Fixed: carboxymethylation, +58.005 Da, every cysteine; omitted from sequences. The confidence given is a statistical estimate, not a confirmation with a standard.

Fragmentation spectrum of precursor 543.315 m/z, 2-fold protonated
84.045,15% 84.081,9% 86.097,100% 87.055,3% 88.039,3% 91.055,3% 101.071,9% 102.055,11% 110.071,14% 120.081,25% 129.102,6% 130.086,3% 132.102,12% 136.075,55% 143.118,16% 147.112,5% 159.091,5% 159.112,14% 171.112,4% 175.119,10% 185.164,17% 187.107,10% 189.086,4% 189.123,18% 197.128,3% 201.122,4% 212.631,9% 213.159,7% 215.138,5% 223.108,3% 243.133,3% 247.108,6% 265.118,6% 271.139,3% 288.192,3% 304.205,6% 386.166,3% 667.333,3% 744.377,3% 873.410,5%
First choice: SVLDAAQIVGL, 55%
Measured neutral mass: 1084.615 Da
Labelled peaks: 86.097 is L/I immonium, 189.123 is y2, 84.045 is Q-17 immonium, 159.112 is a2, 132.102 is y1, 187.107 is b2, 101.071 is Q immonium, 171.112 is y2-18, 386.166 is int(DAAQ), 271.139 is int(AAQ), 88.039 is D immonium, 288.192 is y3, 667.333 is b7-18

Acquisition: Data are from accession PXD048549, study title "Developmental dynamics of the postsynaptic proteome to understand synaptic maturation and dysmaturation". The study covers Callithrix jacchus and Mus musculus. The peptides come from proteins digested with trypsin. Recorded with HCD fragmentation (instrument: Q Exactive HF-X).